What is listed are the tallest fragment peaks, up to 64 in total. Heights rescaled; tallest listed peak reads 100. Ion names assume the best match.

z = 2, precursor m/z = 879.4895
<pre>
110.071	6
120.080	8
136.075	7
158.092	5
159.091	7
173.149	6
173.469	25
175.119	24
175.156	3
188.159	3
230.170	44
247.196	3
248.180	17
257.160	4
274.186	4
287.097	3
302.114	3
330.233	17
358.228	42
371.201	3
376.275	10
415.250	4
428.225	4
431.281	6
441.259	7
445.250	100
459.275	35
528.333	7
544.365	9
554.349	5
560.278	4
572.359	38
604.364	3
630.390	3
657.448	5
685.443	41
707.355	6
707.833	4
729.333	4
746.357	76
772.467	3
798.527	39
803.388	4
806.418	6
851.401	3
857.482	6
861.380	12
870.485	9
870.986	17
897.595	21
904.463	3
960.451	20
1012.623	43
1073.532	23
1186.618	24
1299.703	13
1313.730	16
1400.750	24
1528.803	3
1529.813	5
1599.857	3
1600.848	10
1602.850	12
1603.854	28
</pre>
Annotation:
175.119 → y1 +R
274.186 → y2 +V
445.250 → y4 +GN
560.278 → y5 +D
746.357 → y6 +W
861.380 → y7 +D
960.451 → y8 +V
1073.532 → y9 +L
1186.618 → y10 +I
1299.703 → y11 +I
1400.750 → y12 +T
358.228 → b1 +[TMT6plex]-Q
459.275 → b2 +T
572.359 → b3 +I
685.443 → b4 +I
798.527 → b5 +L
897.595 → b6 +V
1012.623 → b7 +D
1313.730 → b9 +WD
158.092 → y1-NH3
257.160 → y2-NH3
371.201 → y3-NH3
428.225 → y4-NH3
729.333 → y6-NH3
554.349 → b3-H2O
330.233 → a1
431.281 → a2
544.365 → a3
657.448 → a4
870.485 → precursor-H2O^2
287.097 → internal DGN
302.114 → internal DW
159.091 → W immonium
230.170 → intact tag
870.986 → precursor-H2O^2 isotope
Best hit: [TMT6plex]-QTIILVDWDGNVR
Certainty: near certain, 99%
Modifications: a TMT 6/10/11-plex tag on the N-terminus; Formula: C76[13C]4H129N20[15N]O23; Theoretical neutral mass: 1756.9675 Da; Precursor error: -1.7 ppm; Cleavages seen: 11 of 12; From protein: DUF833 domain-containing protein (CTHT_0044750, G0S968)

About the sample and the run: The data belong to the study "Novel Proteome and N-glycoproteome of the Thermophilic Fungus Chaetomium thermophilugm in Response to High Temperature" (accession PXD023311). Sample origin: Thermochaetoides thermophila. The sample: strain: CGMCC 3.17990; material: mycelium; medium: CCM medium; time: 3 days growth; temperature: 30, 50 and 55 °C mixed in one TMT set; fraction: 6. Enzyme: trypsin. Fragmentation by HCD; spectra measured on Q Exactive Plus.